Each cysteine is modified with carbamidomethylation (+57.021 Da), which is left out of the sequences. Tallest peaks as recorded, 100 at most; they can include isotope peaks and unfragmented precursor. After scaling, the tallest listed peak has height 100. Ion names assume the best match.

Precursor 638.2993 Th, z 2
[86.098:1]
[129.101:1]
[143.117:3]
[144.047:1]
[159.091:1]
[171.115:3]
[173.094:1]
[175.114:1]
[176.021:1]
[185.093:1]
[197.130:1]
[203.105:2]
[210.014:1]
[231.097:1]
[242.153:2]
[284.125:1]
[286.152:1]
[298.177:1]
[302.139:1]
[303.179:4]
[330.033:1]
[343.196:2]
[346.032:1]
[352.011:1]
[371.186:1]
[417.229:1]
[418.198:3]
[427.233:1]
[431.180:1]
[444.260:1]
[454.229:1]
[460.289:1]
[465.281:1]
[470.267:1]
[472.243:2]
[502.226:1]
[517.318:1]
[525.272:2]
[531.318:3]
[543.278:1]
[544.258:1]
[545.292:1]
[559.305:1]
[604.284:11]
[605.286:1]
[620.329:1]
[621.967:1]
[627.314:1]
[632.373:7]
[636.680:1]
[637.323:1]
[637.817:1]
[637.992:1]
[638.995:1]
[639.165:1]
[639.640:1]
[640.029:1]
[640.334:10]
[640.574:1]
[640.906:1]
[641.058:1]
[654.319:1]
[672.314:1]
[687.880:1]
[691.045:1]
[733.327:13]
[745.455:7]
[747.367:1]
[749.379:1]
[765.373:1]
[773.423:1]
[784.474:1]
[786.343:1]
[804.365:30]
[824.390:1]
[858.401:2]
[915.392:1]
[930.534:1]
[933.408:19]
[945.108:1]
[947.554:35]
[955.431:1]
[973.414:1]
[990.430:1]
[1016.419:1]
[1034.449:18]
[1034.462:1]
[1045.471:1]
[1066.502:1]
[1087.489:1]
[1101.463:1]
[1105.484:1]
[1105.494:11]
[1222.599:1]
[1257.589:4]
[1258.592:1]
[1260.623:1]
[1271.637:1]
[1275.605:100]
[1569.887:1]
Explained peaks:
86.098  imm. L/I
143.117  a2
159.091  imm. W
171.115  b2
173.094  int. AT
203.105  int. TE-CO
231.097  int. TE
242.153  b3
286.152  y2-NH3
303.179  y2
343.196  b4
418.198  y3
431.180  int. TEAE
454.229  b5-H2O
472.243  b5
525.272  b6-H2O
543.278  b6
604.284  y4
605.286  y4 isotope
654.319  b7-H2O
672.314  b7
733.327  y5
786.343  y6-H2O
804.365  y6
858.401  b8
915.392  y7-H2O
933.408  y7
955.431  b9-H2O
973.414  b9
1034.449  y8
1087.489  y9-H2O
1105.494  y9
1275.605  p
First choice: GLATEAEWDQR
Confidence: 0.99
Modifications: none; Precursor mass error: -4.0 ppm; Intensity explained: 71%; Cleavages seen: 8 of 10

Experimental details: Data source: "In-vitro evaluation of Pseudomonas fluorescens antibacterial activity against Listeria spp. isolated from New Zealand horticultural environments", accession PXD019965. Sample from Pseudomonas fluorescens. Sample details: material: cells; medium: BHI broth; time: 24 h growth; extract: whole-cell lysate, tryptic digest. Proteolysis: trypsin. MS used: TripleTOF 6600.